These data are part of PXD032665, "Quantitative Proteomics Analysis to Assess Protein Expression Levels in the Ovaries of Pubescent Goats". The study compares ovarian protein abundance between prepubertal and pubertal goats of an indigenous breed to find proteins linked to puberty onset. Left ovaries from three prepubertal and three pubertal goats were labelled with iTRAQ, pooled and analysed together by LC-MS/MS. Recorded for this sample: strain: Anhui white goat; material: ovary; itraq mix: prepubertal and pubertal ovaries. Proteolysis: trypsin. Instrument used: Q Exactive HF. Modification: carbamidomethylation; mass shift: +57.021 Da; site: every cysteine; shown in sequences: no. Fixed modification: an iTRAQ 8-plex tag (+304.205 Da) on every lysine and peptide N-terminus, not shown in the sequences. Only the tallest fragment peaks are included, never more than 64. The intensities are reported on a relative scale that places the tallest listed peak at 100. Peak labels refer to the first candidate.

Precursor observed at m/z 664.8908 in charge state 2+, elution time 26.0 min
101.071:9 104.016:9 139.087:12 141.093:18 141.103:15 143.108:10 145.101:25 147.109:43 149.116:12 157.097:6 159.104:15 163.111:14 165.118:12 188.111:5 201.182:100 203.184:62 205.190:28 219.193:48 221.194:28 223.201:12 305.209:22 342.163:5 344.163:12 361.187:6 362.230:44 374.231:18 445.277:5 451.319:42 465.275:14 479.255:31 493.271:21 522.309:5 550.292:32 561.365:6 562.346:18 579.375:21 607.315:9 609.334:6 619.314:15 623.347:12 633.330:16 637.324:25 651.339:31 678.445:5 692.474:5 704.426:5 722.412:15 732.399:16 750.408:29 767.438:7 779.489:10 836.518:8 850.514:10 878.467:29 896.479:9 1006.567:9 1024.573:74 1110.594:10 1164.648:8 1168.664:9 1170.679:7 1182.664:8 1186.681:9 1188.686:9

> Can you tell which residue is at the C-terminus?
K (lysine).

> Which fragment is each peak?
101.071 = immonium Q, 305.209 = intact tag, 362.230 = b1, 451.319 = y1, 465.275 = a2, 493.271 = b2, 550.292 = b3, 561.365 = y2-H2O, 562.346 = y2-NH3, 579.375 = y2, 623.347 = a4, 633.330 = b4-H2O, 651.339 = b4, 678.445 = y3, 722.412 = a5, 732.399 = b5-H2O, 750.408 = b5, 779.489 = y4, 836.518 = y5, 878.467 = b6

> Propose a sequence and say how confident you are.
{"GMGTVQK": "almost certain"}

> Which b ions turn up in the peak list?
b1, b2, b3, b4, b5 and b6.

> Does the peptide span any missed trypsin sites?
Zero.

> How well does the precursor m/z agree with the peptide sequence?
Theoretical m/z 664.8944; mass error -5.5 ppm.

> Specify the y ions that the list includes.
y1, y2, y3, y4 and y5.